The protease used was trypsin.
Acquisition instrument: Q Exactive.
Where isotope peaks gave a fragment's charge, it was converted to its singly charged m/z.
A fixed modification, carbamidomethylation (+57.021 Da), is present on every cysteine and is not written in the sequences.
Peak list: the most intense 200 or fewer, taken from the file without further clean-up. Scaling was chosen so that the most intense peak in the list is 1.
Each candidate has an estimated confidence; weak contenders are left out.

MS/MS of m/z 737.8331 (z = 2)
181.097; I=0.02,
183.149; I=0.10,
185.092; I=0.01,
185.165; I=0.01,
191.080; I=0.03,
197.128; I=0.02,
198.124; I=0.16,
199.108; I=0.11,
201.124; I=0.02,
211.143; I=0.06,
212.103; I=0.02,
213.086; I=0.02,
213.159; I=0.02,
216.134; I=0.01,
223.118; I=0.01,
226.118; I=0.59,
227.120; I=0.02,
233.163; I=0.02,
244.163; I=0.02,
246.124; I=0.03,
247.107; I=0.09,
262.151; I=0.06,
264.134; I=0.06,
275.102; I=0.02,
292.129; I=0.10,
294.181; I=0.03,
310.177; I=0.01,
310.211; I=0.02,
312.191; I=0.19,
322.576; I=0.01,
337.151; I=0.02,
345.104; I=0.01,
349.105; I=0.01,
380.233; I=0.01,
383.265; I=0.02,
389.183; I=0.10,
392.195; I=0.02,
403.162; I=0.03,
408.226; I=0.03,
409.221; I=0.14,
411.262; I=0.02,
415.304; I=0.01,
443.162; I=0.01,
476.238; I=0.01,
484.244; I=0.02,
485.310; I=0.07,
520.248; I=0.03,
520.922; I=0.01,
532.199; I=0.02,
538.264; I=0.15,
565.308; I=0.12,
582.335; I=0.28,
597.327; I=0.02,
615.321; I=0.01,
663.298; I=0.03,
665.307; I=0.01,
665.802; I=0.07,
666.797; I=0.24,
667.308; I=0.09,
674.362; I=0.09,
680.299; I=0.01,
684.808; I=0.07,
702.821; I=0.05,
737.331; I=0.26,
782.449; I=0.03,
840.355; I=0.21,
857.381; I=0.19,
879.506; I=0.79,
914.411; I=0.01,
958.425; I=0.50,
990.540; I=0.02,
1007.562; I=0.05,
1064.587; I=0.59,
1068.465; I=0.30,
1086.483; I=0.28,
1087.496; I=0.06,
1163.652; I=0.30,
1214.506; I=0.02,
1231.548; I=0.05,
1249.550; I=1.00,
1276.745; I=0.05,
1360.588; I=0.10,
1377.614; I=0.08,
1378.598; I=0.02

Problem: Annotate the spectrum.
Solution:
y2 +SR 262.151
y3 +F 409.221
y4 +E 538.264
y5 +E 667.308
y6 +W[+3.9949] 857.381
y7 +T 958.425
y8 +Q 1086.483
y9 +Y 1249.550
y10 +Q 1377.614
b2 +PQ 226.118
b3 +Y 389.183
y3-NH3 392.195
y4-H2O 520.248
y6-NH3 840.355
y8-H2O 1068.465
y9-H2O 1231.548
y10-NH3 1360.588
y10-H2O(2+) 680.299
a2 198.124
internal QY-CO 264.134
internal QY 292.129
b2 13C 227.120

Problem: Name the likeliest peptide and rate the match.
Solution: PQYQTW[+3.9949]EEFSR
Reliability: highly likely